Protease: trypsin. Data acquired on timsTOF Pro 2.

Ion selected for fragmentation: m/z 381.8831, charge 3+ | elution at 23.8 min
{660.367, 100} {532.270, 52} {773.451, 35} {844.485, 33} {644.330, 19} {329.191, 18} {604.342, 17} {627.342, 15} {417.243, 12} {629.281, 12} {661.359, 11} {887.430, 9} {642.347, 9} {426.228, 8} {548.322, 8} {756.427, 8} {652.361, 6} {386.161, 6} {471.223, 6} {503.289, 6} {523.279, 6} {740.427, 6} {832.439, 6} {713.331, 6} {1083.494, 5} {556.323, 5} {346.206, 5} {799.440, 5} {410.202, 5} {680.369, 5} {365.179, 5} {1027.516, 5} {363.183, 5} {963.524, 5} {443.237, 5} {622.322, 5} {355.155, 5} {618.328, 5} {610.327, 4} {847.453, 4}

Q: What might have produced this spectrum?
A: GELALKDAQAK
Assignment confidence: 99%

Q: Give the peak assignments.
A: y3 (346.206); y4 (417.243); y5 (532.270); y6-H2O (642.347); y6 (660.367); y7-NH3 (756.427); y7 (773.451); y8 (844.485)

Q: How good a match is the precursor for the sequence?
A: Expected m/z 381.8838; deviation -1.8 ppm.